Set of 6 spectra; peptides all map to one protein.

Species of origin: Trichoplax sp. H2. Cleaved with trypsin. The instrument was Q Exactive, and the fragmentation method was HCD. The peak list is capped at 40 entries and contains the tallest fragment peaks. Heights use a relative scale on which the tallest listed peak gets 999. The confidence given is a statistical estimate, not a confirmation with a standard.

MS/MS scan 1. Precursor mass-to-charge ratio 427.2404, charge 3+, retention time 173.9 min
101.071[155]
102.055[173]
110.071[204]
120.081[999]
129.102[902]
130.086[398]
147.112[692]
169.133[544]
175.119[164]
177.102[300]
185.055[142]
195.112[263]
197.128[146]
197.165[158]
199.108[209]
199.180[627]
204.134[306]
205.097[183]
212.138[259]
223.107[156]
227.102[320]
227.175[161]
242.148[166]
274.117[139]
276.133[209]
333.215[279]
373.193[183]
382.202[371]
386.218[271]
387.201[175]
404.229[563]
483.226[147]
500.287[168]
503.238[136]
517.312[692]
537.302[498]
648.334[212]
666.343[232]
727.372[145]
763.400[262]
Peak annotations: 147.112 -> y1 | 333.215 -> y3 | 537.302 -> y5 | 666.343 -> y6 | 763.400 -> y7 | 382.202 -> y7++ | 404.229 -> b3 | 517.312 -> b4 | 129.102 -> y1-H2O | 130.086 -> y1-NH3 | 648.334 -> y6-H2O | 373.193 -> y7-H2O++ | 386.218 -> b3-H2O | 387.201 -> b3-NH3 | 500.287 -> b4-NH3 | 177.102 -> int(GF-CO) | 199.108 -> int(PE-CO) | 205.097 -> int(GF) | 227.102 -> int(PE) | 242.148 -> int(QL) | 276.133 -> int(FQ) | 101.071 -> imm(Q) | 102.055 -> imm(E) | 120.081 -> imm(F)
Sequence: KFQLPEGFSVK
Confidence: high
Competing matches: none close

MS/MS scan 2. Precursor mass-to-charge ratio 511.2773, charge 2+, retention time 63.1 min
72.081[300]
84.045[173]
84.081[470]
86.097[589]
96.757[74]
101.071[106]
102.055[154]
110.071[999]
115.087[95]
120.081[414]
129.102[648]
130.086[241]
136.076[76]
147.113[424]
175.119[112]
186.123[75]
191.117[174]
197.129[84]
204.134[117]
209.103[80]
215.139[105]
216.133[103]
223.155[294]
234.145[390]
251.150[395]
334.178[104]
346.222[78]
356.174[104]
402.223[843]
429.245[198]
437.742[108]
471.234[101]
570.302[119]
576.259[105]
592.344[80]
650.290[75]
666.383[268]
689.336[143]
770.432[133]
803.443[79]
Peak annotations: 147.113 -> y1 | 234.145 -> y2 | 666.383 -> y6 | 803.443 -> y7 | 402.223 -> y7++ | 437.742 -> y8++ | 356.174 -> b3 | 576.259 -> b5 | 689.336 -> b6 | 129.102 -> y1-H2O | 130.086 -> y1-NH3 | 216.133 -> y2-H2O | 215.139 -> y4-NH3++ | 191.117 -> a2 | 209.103 -> int(AH) | 334.178 -> int(GYI) | 471.234 -> int(HGYI) | 72.081 -> imm(V) | 84.081 -> imm(K-NH3) | 86.097 -> imm(L/I) | 110.071 -> imm(H) | 120.081 -> imm(F) | 136.076 -> imm(Y)
Sequence: FAHGYIVSK
Confidence: high
Competing matches: none close

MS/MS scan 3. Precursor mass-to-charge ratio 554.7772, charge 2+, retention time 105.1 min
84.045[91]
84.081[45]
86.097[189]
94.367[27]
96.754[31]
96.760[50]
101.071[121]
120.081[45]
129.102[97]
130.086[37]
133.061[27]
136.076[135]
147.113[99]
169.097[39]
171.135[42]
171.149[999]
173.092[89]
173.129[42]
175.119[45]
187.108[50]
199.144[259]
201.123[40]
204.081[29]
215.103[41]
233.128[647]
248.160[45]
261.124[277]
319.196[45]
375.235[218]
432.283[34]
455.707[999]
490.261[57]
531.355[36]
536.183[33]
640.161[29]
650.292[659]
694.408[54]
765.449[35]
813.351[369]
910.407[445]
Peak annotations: 175.119 -> y1 | 375.235 -> y3 | 490.261 -> y4 | 650.292 -> y5 | 813.351 -> y6 | 910.407 -> y7 | 455.707 -> y7++ | 199.144 -> b2 | 171.149 -> a2 | 173.129 -> int(IS-CO) | 201.123 -> int(IS) | 233.128 -> int(PY-CO) | 261.124 -> int(PY) | 536.183 -> int(PYC(+57.02)D) | 86.097 -> imm(L/I) | 136.076 -> imm(Y)
Sequence: VVPYC(+57.02)DISR
Confidence: high
Competing matches: none close
Likely co-fragmented peptide: VDQAYVIATK [z=2] - 147.113 -> y1 | 215.103 -> b2 | 248.160 -> y2 | 319.196 -> y3 | 432.283 -> y4 | 694.408 -> y6 | 765.449 -> y7

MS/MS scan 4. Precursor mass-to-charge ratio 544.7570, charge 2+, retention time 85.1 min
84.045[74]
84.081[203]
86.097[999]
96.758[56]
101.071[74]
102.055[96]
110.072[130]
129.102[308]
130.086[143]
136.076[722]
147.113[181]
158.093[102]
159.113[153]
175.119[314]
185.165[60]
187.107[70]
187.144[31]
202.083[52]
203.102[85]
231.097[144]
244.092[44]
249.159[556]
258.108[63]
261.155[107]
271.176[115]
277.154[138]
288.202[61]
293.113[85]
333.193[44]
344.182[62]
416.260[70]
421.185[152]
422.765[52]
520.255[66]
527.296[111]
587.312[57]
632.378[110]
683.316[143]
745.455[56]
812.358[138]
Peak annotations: 147.113 -> y1 | 261.155 -> y2 | 421.185 -> y3 | 520.255 -> y4 | 683.316 -> y5 | 812.358 -> y6 | 277.154 -> b2 | 129.102 -> y1-H2O | 130.086 -> y1-NH3 | 249.159 -> a2 | 293.113 -> int(YE) | 84.045 -> imm(E-H2O) | 84.081 -> imm(K-NH3) | 86.097 -> imm(L/I) | 102.055 -> imm(E) | 136.076 -> imm(Y)
Sequence: LYEYVC(+57.02)NK
Confidence: high
Competing matches: none close

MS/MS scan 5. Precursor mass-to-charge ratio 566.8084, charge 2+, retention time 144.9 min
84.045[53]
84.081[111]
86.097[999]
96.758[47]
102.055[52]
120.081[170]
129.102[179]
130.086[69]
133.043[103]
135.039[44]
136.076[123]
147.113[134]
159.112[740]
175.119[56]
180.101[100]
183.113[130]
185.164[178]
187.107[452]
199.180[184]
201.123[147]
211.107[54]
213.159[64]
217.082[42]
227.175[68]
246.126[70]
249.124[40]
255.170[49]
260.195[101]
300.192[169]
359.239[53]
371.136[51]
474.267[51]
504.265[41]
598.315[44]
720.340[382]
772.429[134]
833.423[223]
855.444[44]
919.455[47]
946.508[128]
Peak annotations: 147.113 -> y1 | 260.195 -> y2 | 504.265 -> y4 | 720.340 -> y6 | 833.423 -> y7 | 946.508 -> y8 | 187.107 -> b2 | 300.192 -> b3 | 129.102 -> y1-H2O | 130.086 -> y1-NH3 | 159.112 -> a2 | 183.113 -> int(LS-H2O) | 185.164 -> int(VI-CO) | 199.180 -> int(IL-CO) | 201.123 -> int(LS) | 213.159 -> int(VI) | 217.082 -> int(SE) | 227.175 -> int(IL) | 84.045 -> imm(E-H2O) | 84.081 -> imm(K-NH3) | 86.097 -> imm(L/I) | 102.055 -> imm(E)
Sequence: SVILSEEDLK
Confidence: high
Competing matches: none close

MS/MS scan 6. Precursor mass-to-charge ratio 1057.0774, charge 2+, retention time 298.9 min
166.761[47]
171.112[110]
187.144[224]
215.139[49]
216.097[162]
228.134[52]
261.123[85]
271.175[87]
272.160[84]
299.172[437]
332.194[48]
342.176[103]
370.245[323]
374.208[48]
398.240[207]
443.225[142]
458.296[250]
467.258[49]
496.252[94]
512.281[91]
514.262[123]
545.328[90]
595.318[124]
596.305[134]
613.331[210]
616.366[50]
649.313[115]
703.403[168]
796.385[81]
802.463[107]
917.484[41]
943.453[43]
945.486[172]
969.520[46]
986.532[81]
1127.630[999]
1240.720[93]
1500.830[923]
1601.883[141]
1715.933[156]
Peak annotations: 458.296 -> y4 | 545.328 -> y5 | 616.366 -> y6 | 703.403 -> y7 | 802.463 -> y8 | 917.484 -> y9 | 1127.630 -> y11 | 1240.720 -> y12 | 1500.830 -> y14 | 1601.883 -> y15 | 1715.933 -> y16 | 171.112 -> b2 | 299.172 -> b4 | 398.240 -> b5 | 512.281 -> b6 | 613.331 -> b7 | 986.532 -> b10 | 595.318 -> b7-H2O | 596.305 -> b7-NH3 | 969.520 -> b10-NH3 | 271.175 -> a4 | 370.245 -> a5 | 187.144 -> int(LT-CO) | 215.139 -> int(LT) | 216.097 -> int(NT) | 228.134 -> int(VAG) | 261.123 -> int(PY) | 342.176 -> int(AGVN) | 374.208 -> int(PYI)
Sequence: AVAGVNTPYIPIDVSASPLTK
Confidence: high
Competing matches: none close

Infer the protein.
AB hydrolase-1 domain-containing protein (TRIADDRAFT_64238, B3S705, Trichoplax adhaerens).

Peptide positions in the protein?
KFQLPEGFSVK (82-92), LYEYVCNK (168-175), VVPYCDISR (228-236), FAHGYIVSK (237-245), AVAGVNTPYIPIDVSASPLTK (354-374), SVILSEEDLK (447-456).

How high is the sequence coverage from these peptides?
68 of its 559 residues (12%).